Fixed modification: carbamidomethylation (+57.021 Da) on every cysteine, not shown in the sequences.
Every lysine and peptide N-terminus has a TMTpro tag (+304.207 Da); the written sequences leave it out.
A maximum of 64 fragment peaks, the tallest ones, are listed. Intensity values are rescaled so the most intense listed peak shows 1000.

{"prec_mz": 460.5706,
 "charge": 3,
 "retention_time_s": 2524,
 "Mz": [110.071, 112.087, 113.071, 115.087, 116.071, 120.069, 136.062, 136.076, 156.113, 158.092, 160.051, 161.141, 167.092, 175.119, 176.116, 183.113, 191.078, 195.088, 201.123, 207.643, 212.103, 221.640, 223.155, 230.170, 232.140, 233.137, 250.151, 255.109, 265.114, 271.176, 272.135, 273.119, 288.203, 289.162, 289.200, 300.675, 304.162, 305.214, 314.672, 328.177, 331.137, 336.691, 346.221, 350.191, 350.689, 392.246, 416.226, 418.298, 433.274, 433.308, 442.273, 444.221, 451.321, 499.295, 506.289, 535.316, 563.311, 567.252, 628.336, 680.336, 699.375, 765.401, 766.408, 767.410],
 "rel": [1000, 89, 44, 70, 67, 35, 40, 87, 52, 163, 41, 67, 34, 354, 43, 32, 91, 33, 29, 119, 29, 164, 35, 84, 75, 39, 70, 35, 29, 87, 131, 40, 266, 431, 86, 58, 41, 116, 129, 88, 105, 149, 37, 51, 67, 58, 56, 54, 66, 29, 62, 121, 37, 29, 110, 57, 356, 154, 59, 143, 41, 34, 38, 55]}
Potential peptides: {"SNGHIYDNR": "99%"}
Modifications: only the fixed ones
Calculated mass: 1378.6914 Da
Share of listed intensity explained: 52%
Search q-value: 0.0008
Measured neutral mass: 1378.690 Da
Order not shown by the fragments: Y6-D7
Assigned peaks: 110.071 imm(H) | 289.162 y2 | 563.311 b3 | 175.119 y1 | 158.092 y1-NH3 | 567.252 y4 | 680.336 y5 | 272.135 y2-NH3 | 305.214 cleaved tag | 506.289 b2 | 112.087 imm(R-NH3) | 136.076 imm(Y) | 350.689 b4²⁺ | 392.246 b1 | 535.316 a3 | 167.092 internal-GH-CO | 195.088 internal-GH

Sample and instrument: The sample analysed here came from Homo sapiens. Proteins were proteolysed with trypsin. Instrument: Orbitrap Exploris 480; fragmentation: HCD.